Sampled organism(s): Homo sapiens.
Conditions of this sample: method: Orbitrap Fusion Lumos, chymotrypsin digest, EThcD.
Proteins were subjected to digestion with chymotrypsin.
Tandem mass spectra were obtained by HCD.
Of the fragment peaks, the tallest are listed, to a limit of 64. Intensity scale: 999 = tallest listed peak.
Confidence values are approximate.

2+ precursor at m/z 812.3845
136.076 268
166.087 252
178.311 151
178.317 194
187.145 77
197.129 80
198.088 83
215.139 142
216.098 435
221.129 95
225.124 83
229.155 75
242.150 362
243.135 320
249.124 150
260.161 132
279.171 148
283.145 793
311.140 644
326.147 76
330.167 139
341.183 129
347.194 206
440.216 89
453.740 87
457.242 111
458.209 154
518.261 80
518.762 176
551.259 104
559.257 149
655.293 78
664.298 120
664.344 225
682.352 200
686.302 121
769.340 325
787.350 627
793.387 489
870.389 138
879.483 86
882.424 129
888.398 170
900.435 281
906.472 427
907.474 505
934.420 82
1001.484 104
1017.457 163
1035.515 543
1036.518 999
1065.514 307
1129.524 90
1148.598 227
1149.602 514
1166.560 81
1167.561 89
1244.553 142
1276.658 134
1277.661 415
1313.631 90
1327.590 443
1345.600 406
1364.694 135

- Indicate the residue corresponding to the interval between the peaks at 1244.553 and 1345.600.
  Subtraction gives 101.047, which matches the residue mass of threonine (T) (101.048).

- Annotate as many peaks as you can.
  166.09 [y1], 279.17 [y2], 1065.51 [y9], 1166.56 [y10], 1313.63 [y11], 311.14 [b2], 458.21 [b3], 559.26 [b4], 1129.52 [b9], 1244.55 [b10], 1345.60 [b11], 1327.59 [b11-H2O], 664.30 [b11-H2O^2+], 283.15 [a2], 330.17 [DTI internal], 341.18 [PN[Deamidated]K internal], 686.30 [PN[Deamidated]KTED internal], 136.08 [immonium Y], 1167.56 [y10 isotope]

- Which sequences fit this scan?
    FYFTPN[Deamidated]KTEDTIF | 0.90

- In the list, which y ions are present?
  y1, y2, y9, y10 and y11.

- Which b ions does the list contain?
  b2, b3, b4, b9, b10 and b11.

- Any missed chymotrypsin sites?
  Count: 3. Location: after F1, Y2 and F3.